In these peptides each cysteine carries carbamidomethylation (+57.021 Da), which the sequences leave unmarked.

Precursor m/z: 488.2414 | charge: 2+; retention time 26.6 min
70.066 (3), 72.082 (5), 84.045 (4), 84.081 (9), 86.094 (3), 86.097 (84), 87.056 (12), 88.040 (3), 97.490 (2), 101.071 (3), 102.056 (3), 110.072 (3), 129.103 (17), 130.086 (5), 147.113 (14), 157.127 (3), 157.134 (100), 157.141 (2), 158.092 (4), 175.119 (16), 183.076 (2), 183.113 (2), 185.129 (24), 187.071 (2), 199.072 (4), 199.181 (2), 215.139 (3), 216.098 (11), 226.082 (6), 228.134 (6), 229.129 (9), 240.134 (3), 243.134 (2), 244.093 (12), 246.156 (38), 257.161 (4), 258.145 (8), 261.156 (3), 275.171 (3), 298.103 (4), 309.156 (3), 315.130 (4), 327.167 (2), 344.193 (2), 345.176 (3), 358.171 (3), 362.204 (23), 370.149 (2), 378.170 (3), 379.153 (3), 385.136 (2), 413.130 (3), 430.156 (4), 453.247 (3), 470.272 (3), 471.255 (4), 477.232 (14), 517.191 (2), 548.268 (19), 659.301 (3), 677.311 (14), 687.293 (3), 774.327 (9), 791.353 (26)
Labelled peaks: {"y1": 147.113, "y2": 275.171, "y3": 362.204, "y4": 477.232, "y5": 548.268, "y6": 677.311, "y7": 791.353, "b2": 185.129, "y1-H2O": 129.103, "y1-NH3": 130.086, "y2-H2O": 257.161, "y2-NH3": 258.145, "y3-H2O": 344.193, "y3-NH3": 345.176, "y6-H2O": 659.301, "y7-NH3": 774.327, "a2": 157.134, "int AD": 187.071, "int SQ": 216.098, "int NE-H2O": 226.082, "int LN": 228.134, "int NE": 244.093, "int NEA": 315.130, "int NEAD": 430.156, "Imm-E-H2O": 84.045, "Imm-K-NH3": 84.081, "Imm-L/I": 86.097, "Imm-N": 87.056, "Imm-D": 88.040, "Imm-Q": 101.071, "Imm-E": 102.056}
Call: ALNEADSQK
Assignment confidence: 99%
Formula: C39H66N12O17 | Calculated mass: 974.4669 Da | Explained intensity: 75% | Order not fixed by the main ion series: A1-L2

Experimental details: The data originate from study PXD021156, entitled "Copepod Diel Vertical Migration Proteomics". Conditions of this sample: organism: Pleuromamma xiphias; material: whole body (single copepod); setting: open ocean, subtropical Atlantic, plankton tow. The protease here was trypsin. Instrument: Q Exactive (fragmentation by HCD).